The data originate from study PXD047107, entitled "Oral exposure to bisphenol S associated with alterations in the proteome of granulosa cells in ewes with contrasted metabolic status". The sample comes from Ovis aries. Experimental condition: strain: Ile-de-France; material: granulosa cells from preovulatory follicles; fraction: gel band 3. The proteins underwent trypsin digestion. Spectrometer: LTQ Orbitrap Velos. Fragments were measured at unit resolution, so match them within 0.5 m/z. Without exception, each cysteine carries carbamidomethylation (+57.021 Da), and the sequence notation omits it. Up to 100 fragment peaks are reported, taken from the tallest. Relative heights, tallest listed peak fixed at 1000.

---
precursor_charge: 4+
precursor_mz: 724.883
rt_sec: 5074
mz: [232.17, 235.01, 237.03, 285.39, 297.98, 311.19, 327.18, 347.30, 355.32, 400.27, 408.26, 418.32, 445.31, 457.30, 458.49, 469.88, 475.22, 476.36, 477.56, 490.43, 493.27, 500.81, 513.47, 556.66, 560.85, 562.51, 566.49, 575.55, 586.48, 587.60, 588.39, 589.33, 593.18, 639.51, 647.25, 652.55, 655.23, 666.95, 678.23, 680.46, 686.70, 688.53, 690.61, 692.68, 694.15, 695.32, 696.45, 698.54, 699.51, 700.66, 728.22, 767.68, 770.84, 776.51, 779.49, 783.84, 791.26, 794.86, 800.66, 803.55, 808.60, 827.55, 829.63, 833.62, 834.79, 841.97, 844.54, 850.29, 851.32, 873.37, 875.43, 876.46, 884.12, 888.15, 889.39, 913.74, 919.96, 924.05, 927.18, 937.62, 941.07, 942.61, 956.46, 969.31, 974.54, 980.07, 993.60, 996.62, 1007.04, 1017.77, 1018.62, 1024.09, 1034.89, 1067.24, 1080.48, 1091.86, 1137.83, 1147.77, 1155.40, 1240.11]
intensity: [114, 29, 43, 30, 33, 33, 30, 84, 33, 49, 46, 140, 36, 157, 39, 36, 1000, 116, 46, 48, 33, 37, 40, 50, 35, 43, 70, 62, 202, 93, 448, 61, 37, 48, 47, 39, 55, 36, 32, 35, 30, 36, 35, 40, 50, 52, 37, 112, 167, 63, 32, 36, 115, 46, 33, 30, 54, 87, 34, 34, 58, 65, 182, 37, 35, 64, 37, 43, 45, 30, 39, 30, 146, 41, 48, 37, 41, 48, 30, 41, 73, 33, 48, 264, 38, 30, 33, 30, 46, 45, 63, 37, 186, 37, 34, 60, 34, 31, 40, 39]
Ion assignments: 232.17 y2 | 347.30 y3 | 418.32 y4 | 475.22 y5 | 588.39 y6 | 829.63 y8 | 779.49 y16^2 | 996.62 y20^2 | 1018.62 b9 | 884.12 b17^2 | 969.31 b19^2 | 1034.89 b20^2 | 400.27 y4-H2O | 457.30 y5-H2O | 770.84 b22^3 or y16-H2O^2 | 458.49 y5-H2O+i | 476.36 y5+i | 589.33 y6+i
Candidate sequences:
#1 SQPHDNIIISPHGIASVLGMLQLGADGR [0.99]
Chemical formula: C125H206N38O39S
Share of listed intensity explained: 46%
Measured neutral mass: 2895.503 Da
Order not fixed by the main ion series: S1-I8, S10-H12, G13-V17, L18-G19, L21-Q22, G27-R28